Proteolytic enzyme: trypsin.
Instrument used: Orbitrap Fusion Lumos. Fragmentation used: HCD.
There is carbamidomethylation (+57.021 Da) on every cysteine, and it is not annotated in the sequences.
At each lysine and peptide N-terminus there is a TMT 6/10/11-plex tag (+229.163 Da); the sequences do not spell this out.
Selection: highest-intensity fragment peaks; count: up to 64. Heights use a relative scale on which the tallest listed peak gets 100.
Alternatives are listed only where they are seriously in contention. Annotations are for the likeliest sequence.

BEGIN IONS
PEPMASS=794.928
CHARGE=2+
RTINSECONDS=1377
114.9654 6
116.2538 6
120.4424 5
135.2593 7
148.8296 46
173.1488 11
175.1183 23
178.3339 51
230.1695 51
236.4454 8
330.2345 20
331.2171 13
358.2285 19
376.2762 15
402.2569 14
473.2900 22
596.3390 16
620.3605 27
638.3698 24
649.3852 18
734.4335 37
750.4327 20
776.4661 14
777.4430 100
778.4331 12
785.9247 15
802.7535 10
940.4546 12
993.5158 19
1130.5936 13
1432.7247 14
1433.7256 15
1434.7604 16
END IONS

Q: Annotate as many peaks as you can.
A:
376.2762,y1
649.3852,y3
778.4331,y4
993.5158,y6
1130.5936,y7
358.2285,b1
596.3390,b3
940.4546,b6
330.2345,a1
785.9247,prec-H2O 2+
230.1695,whole tag

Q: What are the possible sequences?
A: QTHSQELCK
Match confidence: secure

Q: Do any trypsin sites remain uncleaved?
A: None.

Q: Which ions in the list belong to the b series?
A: b1, b3 and b6.

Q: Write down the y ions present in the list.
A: y1, y3, y4, y6 and y7.